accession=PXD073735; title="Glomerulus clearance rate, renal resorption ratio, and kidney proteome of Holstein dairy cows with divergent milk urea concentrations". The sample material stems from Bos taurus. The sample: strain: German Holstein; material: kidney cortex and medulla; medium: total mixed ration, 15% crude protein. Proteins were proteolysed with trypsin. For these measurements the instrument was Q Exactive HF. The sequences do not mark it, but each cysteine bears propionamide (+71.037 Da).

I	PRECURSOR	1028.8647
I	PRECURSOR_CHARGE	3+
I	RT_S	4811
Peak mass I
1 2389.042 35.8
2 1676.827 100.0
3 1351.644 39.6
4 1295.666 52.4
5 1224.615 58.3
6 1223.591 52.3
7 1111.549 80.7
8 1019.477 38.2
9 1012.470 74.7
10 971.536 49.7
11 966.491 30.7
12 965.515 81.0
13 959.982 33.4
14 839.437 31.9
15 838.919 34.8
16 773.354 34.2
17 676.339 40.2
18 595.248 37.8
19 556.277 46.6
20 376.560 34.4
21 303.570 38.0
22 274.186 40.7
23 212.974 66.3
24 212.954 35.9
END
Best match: SVHPYEVAEVIALPVEQGNSPYLQW[Trp->Kynurenin]VR
Probability correct: 0.35
Also possible: none in contention
Observed mass: 3083.572 Da
Fragment annotation: 274.19 [y2], 965.52 [y7], 676.34 [y11^2], 1676.83 [y14], 838.92 [y14^2], 1012.47 [b9], 1111.55 [b10], 556.28 [b10^2], 1224.62 [b11], 1295.67 [b12], 959.98 [b18^2]